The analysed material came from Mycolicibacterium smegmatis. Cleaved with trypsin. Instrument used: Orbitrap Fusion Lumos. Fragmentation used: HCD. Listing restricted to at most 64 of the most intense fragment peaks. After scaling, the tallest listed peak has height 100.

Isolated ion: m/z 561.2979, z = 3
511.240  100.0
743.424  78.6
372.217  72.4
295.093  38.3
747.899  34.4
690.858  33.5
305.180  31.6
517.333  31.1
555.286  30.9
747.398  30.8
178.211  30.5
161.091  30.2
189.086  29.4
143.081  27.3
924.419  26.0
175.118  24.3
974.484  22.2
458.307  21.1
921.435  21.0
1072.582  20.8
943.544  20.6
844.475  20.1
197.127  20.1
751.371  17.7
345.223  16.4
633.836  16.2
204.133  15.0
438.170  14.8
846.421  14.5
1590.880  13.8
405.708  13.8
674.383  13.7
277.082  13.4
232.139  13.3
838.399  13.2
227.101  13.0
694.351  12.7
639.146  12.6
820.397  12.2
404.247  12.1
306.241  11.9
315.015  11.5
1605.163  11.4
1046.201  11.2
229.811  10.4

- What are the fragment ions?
  m/z 204.133: y2 +GK
m/z 305.180: y3 +T
m/z 404.247: y4 +V
m/z 517.333: y5 +L
m/z 743.424: y7 +PE
m/z 372.217: y7++
m/z 844.475: y8 +T
m/z 943.544: y9 +V
m/z 1072.582: y10 +E
m/z 633.836: y12++ +GH
m/z 690.858: y13++ +N
m/z 747.398: y14++ +I
m/z 189.086: b2 +ST
m/z 838.399: b8
m/z 820.397: b8-H2O
m/z 921.435: b9-H2O
m/z 161.091: a2
m/z 555.286: precursor-H2O+++
m/z 227.101: internal PE
m/z 438.170: internal NGHE
m/z 747.899: y14++ isotope

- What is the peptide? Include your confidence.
  STINGHEVTPELVTGK [0.99]